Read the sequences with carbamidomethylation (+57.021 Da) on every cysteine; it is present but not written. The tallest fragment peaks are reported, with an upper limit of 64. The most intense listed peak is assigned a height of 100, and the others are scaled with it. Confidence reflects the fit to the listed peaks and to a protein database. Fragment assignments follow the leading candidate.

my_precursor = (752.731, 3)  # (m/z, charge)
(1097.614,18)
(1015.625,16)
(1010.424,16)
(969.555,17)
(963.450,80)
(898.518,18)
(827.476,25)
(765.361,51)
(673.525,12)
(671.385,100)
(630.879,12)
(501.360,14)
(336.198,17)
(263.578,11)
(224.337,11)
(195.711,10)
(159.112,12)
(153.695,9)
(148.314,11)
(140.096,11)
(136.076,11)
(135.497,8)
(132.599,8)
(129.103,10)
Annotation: {"671.385": "y7", "963.450": "b8", "765.361": "b6", "827.476": "y9", "1097.614": "y12", "898.518": "y10", "336.198": "y7 2+", "969.555": "y11", "136.076": "immonium Y"}
Proposed peptides:
1) RSEYTQPTPVQAAGVPAALSGR (90%)
Mods: none
Elemental formula: C97H158N30O32
Bonds covered: 7 of 21
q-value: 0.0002
Observed mass: 2255.171 Da

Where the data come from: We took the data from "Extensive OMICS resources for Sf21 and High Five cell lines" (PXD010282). The study covers Spodoptera frugiperda and Trichoplusia ni. Proteins were cut into peptides with trypsin. Fragment m/z values are singly charged equivalents where a charge could be assigned, and as recorded otherwise.